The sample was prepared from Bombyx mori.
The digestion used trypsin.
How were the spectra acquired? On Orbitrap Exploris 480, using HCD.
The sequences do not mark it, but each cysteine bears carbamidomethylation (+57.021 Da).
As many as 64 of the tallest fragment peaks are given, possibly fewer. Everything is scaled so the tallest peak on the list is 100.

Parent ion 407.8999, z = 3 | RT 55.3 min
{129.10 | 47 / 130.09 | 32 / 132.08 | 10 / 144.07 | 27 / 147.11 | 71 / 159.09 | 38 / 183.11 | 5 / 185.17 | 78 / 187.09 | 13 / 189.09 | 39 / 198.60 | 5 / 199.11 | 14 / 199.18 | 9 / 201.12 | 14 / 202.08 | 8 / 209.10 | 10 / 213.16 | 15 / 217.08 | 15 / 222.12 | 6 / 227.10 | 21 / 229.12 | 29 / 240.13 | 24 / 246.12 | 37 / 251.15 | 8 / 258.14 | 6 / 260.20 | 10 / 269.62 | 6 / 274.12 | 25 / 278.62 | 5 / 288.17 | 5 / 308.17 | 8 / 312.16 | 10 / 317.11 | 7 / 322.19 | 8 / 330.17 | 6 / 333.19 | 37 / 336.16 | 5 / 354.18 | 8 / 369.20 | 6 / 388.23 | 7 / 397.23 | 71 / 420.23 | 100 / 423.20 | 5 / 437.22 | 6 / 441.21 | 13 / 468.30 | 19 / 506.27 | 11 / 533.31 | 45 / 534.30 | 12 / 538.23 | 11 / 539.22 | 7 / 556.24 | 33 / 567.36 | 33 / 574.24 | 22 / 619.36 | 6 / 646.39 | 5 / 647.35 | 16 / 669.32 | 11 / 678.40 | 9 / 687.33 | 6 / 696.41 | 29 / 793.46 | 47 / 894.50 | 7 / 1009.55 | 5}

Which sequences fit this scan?
VIDTPEVAHLK
Reliability: 99%

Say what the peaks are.
129.10 [y1-H2O], 130.09 [y1-NH3], 147.11 [y1], 185.17 [a2], 213.16 [b2], 260.20 [y2], 308.17 [int(VAH)], 322.19 [int(AHL)], 388.23 [y7-H2O++], 397.23 [y7++], 437.22 [int(EVAH)], 468.30 [y4], 567.36 [y5], 647.35 [int(PEVAHL)], 678.40 [y6-H2O], 696.41 [y6], 793.46 [y7], 894.50 [y8], 1009.55 [y9]

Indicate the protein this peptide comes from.
Putative cuticle protein (BmorCPH30, C0H6I7), residues 96 to 106.

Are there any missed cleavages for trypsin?
No, none.

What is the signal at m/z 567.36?
Ion: y5. m/z: 567.36. Corresponds to the last 5 residues (VAHLK), charge 1+.

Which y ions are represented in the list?
y1, y2, y4, y5, y6, y7, y8 and y9.